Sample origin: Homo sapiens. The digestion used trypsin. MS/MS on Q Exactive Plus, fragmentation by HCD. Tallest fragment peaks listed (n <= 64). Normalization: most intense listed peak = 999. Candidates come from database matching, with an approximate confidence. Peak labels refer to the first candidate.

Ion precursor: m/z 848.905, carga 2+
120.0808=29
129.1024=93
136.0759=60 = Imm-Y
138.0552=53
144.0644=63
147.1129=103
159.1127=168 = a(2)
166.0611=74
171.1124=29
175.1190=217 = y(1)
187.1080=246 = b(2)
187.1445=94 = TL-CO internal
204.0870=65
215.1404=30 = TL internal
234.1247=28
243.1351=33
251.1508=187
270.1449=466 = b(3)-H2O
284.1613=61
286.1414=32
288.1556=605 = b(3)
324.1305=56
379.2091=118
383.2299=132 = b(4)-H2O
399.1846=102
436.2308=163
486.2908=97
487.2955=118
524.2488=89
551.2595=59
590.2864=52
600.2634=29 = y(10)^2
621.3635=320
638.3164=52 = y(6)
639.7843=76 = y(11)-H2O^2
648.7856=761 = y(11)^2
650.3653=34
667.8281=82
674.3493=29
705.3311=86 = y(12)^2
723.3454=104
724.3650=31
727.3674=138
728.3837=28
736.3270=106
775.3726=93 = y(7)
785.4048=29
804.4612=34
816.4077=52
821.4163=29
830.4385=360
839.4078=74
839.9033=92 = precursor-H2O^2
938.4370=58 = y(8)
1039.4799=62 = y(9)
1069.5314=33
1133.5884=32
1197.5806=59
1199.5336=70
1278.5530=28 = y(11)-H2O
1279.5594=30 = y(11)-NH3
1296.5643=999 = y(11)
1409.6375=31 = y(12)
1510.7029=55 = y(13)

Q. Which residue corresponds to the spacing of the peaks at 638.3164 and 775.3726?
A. The observed gap, 137.0562, agrees with the residue mass of histidine (H), 137.0589.

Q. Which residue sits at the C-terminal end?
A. The residue is arginine (R).

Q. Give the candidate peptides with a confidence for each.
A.
1. SVTLPC[Carbamidomethyl]TYHTSTSSR: 0.99

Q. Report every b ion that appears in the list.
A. b2 and b3.

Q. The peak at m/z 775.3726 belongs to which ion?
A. The peak at m/z 775.3726 comes from y(7), that is, the last 7 residues (HTSTSSR), charge 1+.